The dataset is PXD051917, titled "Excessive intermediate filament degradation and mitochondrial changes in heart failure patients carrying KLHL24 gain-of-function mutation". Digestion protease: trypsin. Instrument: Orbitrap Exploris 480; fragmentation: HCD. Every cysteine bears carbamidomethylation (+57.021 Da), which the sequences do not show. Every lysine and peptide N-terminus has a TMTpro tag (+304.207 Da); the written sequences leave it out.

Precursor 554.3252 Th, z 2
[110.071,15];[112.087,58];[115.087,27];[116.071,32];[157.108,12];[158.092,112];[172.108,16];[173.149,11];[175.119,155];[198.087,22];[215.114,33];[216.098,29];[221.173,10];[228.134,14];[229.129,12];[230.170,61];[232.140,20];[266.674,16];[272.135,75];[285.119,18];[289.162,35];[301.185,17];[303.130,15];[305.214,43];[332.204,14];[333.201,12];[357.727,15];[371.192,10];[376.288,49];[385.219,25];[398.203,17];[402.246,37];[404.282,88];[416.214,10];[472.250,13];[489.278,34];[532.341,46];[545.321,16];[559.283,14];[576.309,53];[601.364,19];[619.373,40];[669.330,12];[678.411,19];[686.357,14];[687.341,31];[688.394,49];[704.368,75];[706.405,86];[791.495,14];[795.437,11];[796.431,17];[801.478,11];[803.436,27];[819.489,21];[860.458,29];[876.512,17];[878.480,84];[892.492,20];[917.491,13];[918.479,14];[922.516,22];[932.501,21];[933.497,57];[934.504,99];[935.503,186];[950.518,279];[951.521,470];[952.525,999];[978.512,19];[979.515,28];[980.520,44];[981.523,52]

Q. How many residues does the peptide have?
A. It contains 8 residues.

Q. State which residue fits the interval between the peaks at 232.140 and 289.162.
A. Subtraction gives 57.022, which matches the residue mass of glycine (G) (57.021).

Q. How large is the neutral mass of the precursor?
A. From (m/z − 1.00728) × 2 we get 1106.636 Da.

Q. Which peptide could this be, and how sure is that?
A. VQSSLGGR
Estimated confidence: 99%

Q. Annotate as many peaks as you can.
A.
immonium R-NH3 112.087
y1-H2O 157.108
y1-NH3 158.092
y1 175.119
y2-NH3 215.114
internal LGG 228.134
y2 232.140
y3-NH3 272.135
internal QSS-H2O 285.119
y3 289.162
internal QSS 303.130
intact tag 305.214
a1 376.288
y4-NH3 385.219
y4 402.246
b1 404.282
internal QSSL 416.214
y5-NH3 472.250
y5 489.278
b2 532.341
prec-H2O^2+ 545.321
y6-NH3 559.283
y6 576.309
b3-H2O 601.364
b3 619.373
a4 678.411
y7-H2O 686.357
y7-NH3 687.341
b4-H2O 688.394
y7 704.368
b4 706.405
a5 791.495
b5-H2O 801.478
b5 819.489
b6 876.512

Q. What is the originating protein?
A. Long-chain-fatty-acid--CoA ligase 1 (ACSL1, P33121), residues 420 to 427.

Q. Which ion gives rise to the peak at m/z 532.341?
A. m/z 532.341 represents b2, namely the first 2 residues (VQ), charge 1+.

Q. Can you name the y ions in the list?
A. y1, y2, y3, y4, y5, y6 and y7.